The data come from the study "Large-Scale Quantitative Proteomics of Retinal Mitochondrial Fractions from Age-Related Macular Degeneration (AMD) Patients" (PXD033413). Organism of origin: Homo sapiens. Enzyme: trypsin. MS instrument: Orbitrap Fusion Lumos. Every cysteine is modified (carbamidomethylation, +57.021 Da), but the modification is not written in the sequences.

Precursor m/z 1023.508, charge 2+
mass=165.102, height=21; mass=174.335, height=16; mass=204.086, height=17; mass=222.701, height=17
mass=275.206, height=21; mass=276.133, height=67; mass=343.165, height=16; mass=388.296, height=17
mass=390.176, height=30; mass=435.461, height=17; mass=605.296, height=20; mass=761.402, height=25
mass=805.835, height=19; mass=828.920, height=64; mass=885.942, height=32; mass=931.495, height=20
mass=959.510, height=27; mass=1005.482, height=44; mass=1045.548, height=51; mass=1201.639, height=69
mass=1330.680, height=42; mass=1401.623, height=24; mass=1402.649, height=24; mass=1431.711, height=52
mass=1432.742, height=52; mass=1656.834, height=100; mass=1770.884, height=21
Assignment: FQNPQTEGVNAVEDEIKK, secure
Molecular formula: C88H140N24O32
Theoretical neutral mass: 2045.0065 Da
Backbone bonds with an ion: 9 of 17
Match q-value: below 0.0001
Protein match: AP2-associated protein kinase 1 (AAK1, Q2M2I8)
Order not fixed by the main ion series: F1-Q2, P4-Q5, G8-V9, A11-V12, E13-I16
Marked peaks:
275.21: y2
276.13: b2
390.18: b3
761.40: y6
828.92: y15++
885.94: y16++
931.50: y8
1045.55: y9
1201.64: y11
1330.68: y12
1431.71: y13
1656.83: y15
1770.88: y16